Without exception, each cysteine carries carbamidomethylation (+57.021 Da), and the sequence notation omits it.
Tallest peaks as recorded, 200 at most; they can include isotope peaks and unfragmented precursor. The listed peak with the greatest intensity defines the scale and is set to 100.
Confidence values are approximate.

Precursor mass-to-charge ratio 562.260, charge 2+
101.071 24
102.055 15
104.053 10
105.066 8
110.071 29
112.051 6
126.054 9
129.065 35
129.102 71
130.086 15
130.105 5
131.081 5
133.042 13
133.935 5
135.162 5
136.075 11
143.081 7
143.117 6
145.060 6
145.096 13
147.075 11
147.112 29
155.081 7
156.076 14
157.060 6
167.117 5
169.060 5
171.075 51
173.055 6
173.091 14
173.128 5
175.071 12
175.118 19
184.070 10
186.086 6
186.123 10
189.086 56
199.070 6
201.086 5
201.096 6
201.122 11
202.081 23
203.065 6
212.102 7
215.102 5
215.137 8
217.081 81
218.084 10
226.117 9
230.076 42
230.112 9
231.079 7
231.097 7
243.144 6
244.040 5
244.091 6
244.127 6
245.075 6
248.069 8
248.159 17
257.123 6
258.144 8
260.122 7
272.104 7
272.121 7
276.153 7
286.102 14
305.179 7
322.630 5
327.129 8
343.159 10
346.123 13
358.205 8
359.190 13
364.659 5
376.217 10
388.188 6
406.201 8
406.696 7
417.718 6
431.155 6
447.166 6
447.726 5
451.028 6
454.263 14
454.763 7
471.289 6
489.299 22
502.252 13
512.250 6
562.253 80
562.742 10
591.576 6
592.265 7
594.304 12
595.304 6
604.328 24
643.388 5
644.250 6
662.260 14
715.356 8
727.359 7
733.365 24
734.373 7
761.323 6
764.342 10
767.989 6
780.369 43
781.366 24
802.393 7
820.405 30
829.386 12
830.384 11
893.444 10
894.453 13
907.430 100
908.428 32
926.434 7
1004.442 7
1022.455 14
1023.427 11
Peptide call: TDSSEDLQTK
Probability: 0.99
Mods: none
Monoisotopic mass: 1122.5041 Da
Intensity explained: 44%
Backbone bonds with an ion: 9 of 9
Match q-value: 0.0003
Ion assignments: 101.071 immonium Q, 102.055 immonium E, 129.102 y1-H2O, 130.086 y1-NH3, 130.105 y1-H2O M+1, 147.112 y1, 189.086 a2, 199.070 b2-H2O, 217.081 b2, 218.084 b2 M+1, 248.159 y2, 286.102 b3-H2O, 358.205 y3-H2O, 359.190 y3-NH3, 376.217 y3, 471.289 y4-H2O, 489.299 y4, 562.253 precursor++, 604.328 y5, 715.356 y6-H2O, 733.365 y6, 734.373 y6 M+1, 802.393 y7-H2O, 820.405 y7, 907.430 y8, 908.428 y8 M+1, 1004.442 y9-H2O, 1022.455 y9

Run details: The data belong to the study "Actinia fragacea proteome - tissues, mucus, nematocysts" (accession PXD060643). The sample derives from Actinia fragacea. Experimental condition: extract: SDT buffer protein extract, trypsin digest. enzyme=trypsin. Spectra were acquired on Q Exactive HF.